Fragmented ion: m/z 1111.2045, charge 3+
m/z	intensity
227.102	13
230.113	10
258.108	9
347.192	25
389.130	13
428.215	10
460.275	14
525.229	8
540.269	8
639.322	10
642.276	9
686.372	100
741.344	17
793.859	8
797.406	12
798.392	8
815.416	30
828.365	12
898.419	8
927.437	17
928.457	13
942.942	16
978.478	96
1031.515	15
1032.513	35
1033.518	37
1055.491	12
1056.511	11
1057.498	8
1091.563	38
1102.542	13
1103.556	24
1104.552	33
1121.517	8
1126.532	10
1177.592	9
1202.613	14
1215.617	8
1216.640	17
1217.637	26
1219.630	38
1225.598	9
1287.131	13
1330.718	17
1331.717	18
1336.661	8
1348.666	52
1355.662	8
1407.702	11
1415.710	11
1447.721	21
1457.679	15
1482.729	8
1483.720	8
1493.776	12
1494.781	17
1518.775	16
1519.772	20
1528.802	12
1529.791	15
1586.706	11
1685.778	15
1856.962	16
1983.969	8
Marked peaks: 686.372 is y(6)+, 978.478 is y(8)+, 1348.666 is y(11)+, 1219.630 is y(10)+, 1091.563 is y(9)+, 815.416 is y(7)+, 347.192 is y(3)+, 1447.721 is y(12)+, 1519.772 is y(13)+ 13C, 741.344 is b(8)-H2O+, 1518.775 is y(13)+, 942.942 is b(19)++, 1685.778 is b(17)+, 1457.679 is b(15)+, 460.275 is y(4)+, 389.130 is b(4)+, 1287.131 is y(23)++, 227.102 is EP internal, 797.406 is y(7)-H2O+, 1415.710 is y(26)++, 1586.706 is b(16)+, 230.113 is EQ-CO internal, 428.215 is EVQA internal, 642.276 is b(7)-H2O+, 258.108 is EQ internal, 1177.592 is y(20)-H2O++, 793.859 is b(16)++, 540.269 is PEIAE internal, 1336.661 is y(24)++, 798.392 is y(7)-NH3+, 898.419 is b(18)-H2O++
Best candidate: GSDELGTVGSGNHFVEVQAVEQIYEPEIAEK
Probability: 99%
Other contenders: -
PTMs: none; Molecular formula: C145H223N37O53; Monoisotopic mass: 3330.5892 Da; Explained intensity: 58%; Bonds covered: 17 of 30; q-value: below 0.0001; From protein: tRNA-splicing ligase RtcB (rtcB, O66450); Position in protein: 193-223; Order not fixed by the main ion series: G1-E4, G6-T7, G9-V15, P26-E27, A29-K31

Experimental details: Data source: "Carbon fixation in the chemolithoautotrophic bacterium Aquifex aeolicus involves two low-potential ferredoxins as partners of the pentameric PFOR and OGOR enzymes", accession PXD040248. The sample derives from Aquifex aeolicus. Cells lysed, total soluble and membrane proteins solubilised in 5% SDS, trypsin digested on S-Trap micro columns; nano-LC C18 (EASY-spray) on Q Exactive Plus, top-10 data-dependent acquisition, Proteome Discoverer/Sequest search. Recorded for this sample: strain: VF5; material: cells; medium: SME mineral medium with thiosulfate under H2/CO2; time: late exponential phase; extract: total protein extract (5% SDS), S-Trap digestion. The digestion used trypsin. Fragmentation was done with HCD.